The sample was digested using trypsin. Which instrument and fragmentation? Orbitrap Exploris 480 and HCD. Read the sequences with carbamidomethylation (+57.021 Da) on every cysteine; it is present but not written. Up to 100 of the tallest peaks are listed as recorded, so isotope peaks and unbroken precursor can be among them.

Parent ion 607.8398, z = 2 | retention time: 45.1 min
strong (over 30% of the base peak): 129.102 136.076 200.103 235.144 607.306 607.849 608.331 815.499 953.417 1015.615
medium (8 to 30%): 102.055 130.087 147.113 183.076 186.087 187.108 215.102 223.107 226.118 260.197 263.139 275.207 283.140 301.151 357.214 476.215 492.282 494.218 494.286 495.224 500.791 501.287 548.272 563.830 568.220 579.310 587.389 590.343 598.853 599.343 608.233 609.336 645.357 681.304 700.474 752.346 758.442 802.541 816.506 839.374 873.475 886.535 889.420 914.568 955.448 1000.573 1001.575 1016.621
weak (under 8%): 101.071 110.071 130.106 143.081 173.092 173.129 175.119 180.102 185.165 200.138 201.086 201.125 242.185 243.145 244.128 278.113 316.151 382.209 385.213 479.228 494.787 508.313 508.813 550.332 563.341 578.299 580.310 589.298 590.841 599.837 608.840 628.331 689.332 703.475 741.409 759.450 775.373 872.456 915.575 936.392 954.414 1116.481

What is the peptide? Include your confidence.
DVNKLQQELK (confidence 99%)

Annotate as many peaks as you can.
129.102 y1-18, 147.113 y1, 187.108 a2, 758.442 y6, 500.791 y8^2, 1000.573 y8, 1001.575 y8 13C, 301.151 a3, 130.087 y1-17, 215.102 b2, 260.197 y2, 102.055 imm(E), 886.535 y7, 492.282 y8-17^2, 645.357 y5, 101.071 imm(Q), 628.331 y5-17, 130.106 y1-18 13C, 741.409 y6-17, 242.185 y2-18, 759.450 y6 13C, 550.332 y9^2
Likely co-fragmented peptide: AQTVDLAQIKK, charge 2, m/z 607.86; its peaks: 200.103 b2, 275.207 y2, 587.389 y5, 700.474 y6, 815.499 y7, 914.568 y8, 1015.615 y9